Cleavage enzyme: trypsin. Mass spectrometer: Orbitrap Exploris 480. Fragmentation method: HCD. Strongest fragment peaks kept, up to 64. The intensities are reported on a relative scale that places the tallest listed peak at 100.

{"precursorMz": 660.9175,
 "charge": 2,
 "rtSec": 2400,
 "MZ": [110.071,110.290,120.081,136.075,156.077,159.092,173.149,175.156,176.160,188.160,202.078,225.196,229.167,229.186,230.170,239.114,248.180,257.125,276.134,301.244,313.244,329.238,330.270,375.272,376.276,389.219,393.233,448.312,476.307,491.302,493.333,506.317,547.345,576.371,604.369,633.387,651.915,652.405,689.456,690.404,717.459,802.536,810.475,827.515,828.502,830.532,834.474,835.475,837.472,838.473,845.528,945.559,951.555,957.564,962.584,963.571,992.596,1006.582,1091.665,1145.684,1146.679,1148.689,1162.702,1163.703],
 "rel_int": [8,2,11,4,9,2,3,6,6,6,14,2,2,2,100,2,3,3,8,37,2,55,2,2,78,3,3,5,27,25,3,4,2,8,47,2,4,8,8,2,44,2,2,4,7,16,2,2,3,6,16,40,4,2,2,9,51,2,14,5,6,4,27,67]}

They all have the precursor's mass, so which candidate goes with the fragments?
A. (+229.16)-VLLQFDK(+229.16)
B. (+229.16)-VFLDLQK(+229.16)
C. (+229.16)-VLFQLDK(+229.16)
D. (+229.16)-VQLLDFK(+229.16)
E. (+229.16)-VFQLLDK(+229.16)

Best fit: E
Count of matched b and y ions: 6 for A, 6 for B, 7 for C, 4 for D and 9 for E.

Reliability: 95%
Peaks accounted for: immonium F at 120.081; cleaved tag at 230.170; FQ internal at 276.134; a1 at 301.244; b1 at 329.238; y1 at 376.276; FQL internal at 389.219; a2 at 448.312; b2 at 476.307; y2 at 491.302; a3 at 576.371; b3 at 604.369; parent-H2O(2+) at 651.915; parent-NH3(2+) at 652.405; a5 at 802.536; y5-H2O at 827.515; y5-NH3 at 828.502; b5 at 830.532; y5 at 845.528; b6 at 945.559; y6 at 992.596